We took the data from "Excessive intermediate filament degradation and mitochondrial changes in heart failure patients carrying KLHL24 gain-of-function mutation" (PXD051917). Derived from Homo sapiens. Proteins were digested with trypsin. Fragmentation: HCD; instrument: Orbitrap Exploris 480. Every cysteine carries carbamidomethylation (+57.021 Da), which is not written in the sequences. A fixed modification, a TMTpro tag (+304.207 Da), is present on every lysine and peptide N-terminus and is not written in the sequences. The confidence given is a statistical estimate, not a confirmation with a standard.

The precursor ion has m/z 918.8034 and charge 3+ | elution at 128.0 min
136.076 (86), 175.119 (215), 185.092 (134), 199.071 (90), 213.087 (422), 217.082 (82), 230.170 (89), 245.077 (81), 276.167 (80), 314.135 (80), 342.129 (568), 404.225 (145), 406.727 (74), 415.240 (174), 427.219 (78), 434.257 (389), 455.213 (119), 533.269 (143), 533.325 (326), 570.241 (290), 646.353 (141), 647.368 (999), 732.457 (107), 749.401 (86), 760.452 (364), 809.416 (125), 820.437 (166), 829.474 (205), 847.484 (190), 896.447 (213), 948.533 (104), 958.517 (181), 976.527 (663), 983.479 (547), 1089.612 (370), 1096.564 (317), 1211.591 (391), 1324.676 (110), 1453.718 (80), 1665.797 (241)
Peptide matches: {"EVNISELPDEIDISSYIEQTR": "99%"}
Modified residues: only the fixed ones
Elemental formula: C113[13C]7H193N27[15N]2O44
Error: -1.7 ppm
Explained intensity: 93%
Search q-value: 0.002
Protein: Spliceosome RNA helicase DDX39B (DDX39B, Q13838)
Species: Homo sapiens
Termini: one end was not made by the enzyme
Explained peaks: 136.08 = Y immonium; 175.12 = y1; 185.09 = int PD-CO; 199.07 = int SE-H2O; 213.09 = int PD; 217.08 = int SE; 245.08 = int DE; 276.17 = y2; 342.13 = int PDE; 404.23 = y3; 427.22 = int SELP; 434.26 = b1; 455.21 = int ELPD; 533.27 = y4; 533.33 = b2; 570.24 = int PDEID; 646.35 = y5; 647.37 = b3; 732.46 = a4; 760.45 = b4; 809.42 = y6; 829.47 = b5-H2O; 847.48 = b5; 896.45 = y7; 948.53 = a6; 958.52 = b6-H2O; 976.53 = b6; 983.48 = y8; 1089.61 = b7; 1096.56 = y9; 1211.59 = y10; 1324.68 = y11; 1453.72 = y12; 1665.80 = y14